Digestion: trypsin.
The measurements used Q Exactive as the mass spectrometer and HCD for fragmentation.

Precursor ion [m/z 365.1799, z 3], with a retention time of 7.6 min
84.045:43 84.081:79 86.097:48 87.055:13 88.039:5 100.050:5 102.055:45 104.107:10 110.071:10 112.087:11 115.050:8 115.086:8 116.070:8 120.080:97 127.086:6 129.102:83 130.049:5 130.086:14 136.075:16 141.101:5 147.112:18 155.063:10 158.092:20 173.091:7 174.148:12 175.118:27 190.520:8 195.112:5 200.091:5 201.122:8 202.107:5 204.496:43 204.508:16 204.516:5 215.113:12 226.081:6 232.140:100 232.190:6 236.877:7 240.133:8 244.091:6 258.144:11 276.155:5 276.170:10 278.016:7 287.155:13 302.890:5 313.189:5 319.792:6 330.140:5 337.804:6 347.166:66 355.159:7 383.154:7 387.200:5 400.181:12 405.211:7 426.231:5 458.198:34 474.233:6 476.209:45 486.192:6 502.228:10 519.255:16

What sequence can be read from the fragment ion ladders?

The precursor at m/z 365.1799, charge 3+, has a neutral mass of 1092.518 Da.

Reading from the C-terminal end, the y series starts at water plus a proton (19.018):
y1 175.118: +156.100 = R
y2 232.140: +57.022 = G
y3 347.166: +115.026 = D
y4 476.209: +129.043 = E
MH+ exceeds the last y ion by 617.32, corresponding to a gap that this step does not resolve

Start at 1.007 (a proton) and follow the b series from the N-terminus:
b2 276.170: +275.163 = a gap that fits F + K (order open)
b3 405.211: +129.041 = E
b4 519.255: +114.044 = N

Given the precursor mass, the b ion at 519.255 and the y ion at 476.209 break bonds that are 99.07 apart: V

Together the steps give {275.163}ENVEDGR, with each open stretch written as its mass.

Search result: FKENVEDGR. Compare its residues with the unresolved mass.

The gap of 275.163 is FK, calculated 275.163.
Peptide mass: 1092.520 Da (calculated).

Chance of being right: 0.98
Peak annotations:
imm(E-H2O)	84.045
imm(K-NH3)	84.081
imm(N)	87.055
imm(D)	88.039
imm(E)	102.055
imm(R-NH3)	112.087
imm(F)	120.080
y1-NH3	158.092
y1	175.118
y2-NH3	215.113
y2	232.140
b2	276.170
y3-NH3	330.140
y3	347.166
b3-H2O	387.200
b3	405.211
y4-H2O	458.198
y4	476.209
b4-NH3	502.228
b4	519.255